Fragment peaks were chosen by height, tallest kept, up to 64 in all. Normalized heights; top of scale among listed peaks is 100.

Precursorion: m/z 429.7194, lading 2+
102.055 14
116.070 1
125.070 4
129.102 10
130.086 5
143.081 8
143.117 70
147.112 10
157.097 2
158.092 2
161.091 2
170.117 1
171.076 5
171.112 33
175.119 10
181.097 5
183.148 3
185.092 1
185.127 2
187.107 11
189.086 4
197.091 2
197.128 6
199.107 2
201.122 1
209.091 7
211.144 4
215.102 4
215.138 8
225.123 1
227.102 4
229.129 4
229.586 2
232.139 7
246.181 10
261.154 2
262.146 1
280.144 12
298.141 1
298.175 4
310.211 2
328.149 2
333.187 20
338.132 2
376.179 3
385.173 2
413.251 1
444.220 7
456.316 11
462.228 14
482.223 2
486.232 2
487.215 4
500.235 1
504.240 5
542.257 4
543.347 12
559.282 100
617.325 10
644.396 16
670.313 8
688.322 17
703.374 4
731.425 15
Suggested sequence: GLEPETGR (99%)
Molecular formula: C35H59N11O14; Mass error: -0.1 ppm; Matched intensity: 61%; Neutral mass: 857.424 Da; Residues whose order the peaks leave open: G1-L2
Fragment ions:
y1 175.119
y2 232.139
y3 333.187
y4 462.228
y5 559.282
y5++ 280.144
y6 688.322
b2 171.112
y1-NH3 158.092
y4-H2O 444.220
y5-NH3 542.257
y6-H2O 670.313
a2 143.117
int EP-CO 199.107
int EP-H2O 209.091
int EP 227.102
int PET 328.149
int PETG 385.173
immonium E 102.055

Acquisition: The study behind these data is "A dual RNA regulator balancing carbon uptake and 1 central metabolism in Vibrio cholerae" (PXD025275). The sample originates from Vibrio cholerae O1 biovar El Tor str. N16961. Sample details: material: cell lysate immunoprecipitate; genotype: wild type with SPA-tagged vcdP over-expression plasmid; treatment: anti-FLAG pull-down; medium: LB; time: mid-log phase. Digestion protease: trypsin. MS/MS on Q Exactive Plus, fragmentation by HCD.